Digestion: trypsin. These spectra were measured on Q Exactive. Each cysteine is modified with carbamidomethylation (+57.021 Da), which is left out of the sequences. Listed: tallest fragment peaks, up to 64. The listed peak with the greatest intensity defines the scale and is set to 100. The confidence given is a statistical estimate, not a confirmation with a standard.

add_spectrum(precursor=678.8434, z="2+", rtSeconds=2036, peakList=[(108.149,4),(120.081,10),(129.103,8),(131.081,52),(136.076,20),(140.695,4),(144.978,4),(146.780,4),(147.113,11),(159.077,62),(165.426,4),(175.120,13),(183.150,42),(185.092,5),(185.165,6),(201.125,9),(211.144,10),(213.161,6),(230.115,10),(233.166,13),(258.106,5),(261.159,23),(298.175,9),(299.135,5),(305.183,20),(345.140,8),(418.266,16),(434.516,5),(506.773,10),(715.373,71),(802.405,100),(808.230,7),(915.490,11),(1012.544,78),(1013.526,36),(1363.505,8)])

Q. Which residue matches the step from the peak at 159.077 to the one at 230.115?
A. Subtraction gives 71.038, which matches the residue mass of alanine (A) (71.037).

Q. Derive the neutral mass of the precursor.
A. Applying (m/z − 1.00728) × 2 yields 1355.672 Da.

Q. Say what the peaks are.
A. 802.405 = y7; 1012.544 = y9; 715.373 = y6; 159.077 = b2; 131.081 = a2; 183.150 = PI-28 internal; 175.120 = y1; 915.490 = y8; 506.773 = y9^2; 230.115 = b3; 211.144 = PI internal; 298.175 = PIS internal; 201.125 = IS internal; 345.140 = b4; 299.135 = PSN internal; 185.092 = SP internal; 258.106 = AAD internal

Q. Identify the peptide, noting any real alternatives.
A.
- SAADPISPSNIER	99%